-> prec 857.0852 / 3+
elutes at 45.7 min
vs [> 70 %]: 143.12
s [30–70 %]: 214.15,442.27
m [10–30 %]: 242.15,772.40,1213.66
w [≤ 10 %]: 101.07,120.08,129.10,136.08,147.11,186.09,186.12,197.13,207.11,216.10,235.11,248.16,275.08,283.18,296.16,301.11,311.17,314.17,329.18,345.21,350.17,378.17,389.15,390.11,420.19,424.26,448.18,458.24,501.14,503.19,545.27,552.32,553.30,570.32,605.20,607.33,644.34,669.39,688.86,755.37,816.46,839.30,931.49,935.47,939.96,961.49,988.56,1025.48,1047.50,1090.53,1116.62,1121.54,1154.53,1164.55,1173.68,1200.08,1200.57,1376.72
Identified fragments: y1 (147.11); y2 (248.16); y3 (345.21); y4 (442.27); y5 (570.32); y6 (669.39); y7 (816.46); y8 (931.49); y11 (1213.66); y11++ (607.33); y12 (1376.72); y12++ (688.86); y16++ (939.96); y18++ (1047.50); y20++ (1164.55); y21++ (1200.08); b2 (242.15); b3 (329.18); y1-H2O (129.10); y4-H2O (424.26); y5-H2O (552.32); y5-NH3 (553.30); b3-H2O (311.17); b4-H2O (458.24); b5-H2O (545.27); a1 (143.12); a2 (214.15); int GK (186.12); int SF-CO (207.11); int SQ (216.10); int SF (235.11); int NC[Carbamidomethyl] (275.08); int PGK (283.18); int PPT (296.16); int C[Carbamidomethyl]DI (389.15); int NC[Carbamidomethyl]D (390.11); int NC[Carbamidomethyl]DI (503.19); int PGKDFV (644.34); immonium Q (101.07); immonium F (120.08); immonium Y (136.08); y21++ isotope (1200.57)
Candidates, best first: {"[Carbamidomethyl]-IASFSQNC[Carbamidomethyl]DIYPGKDFVQPPTK": "85%"}
Modified residues: carbamidomethylation on the N-terminus and carbamidomethylation on C8
Bonds covered: 15 of 21
Protein match: Kininogen-1 (KNG1, P01042)

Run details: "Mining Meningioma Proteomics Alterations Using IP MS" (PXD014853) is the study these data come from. The sample was obtained from Homo sapiens. Tumor tissue lysate precleared on Protein G beads, immunoprecipitated with antibody-conjugated beads against ANXA2, complex separated by SDS-PAGE, trypsin digested; LC-MS/MS on Q Exactive Orbitrap, analyzed in Proteome Discoverer. Experimental condition: material: brain tumor tissue lysate; treatment: immunoprecipitation with anti-ANXA2 antibody; extract: ANXA2 immunoprecipitate, SDS-PAGE separated. The proteins were cleaved with trypsin. Instrument: Q Exactive (fragmentation by HCD).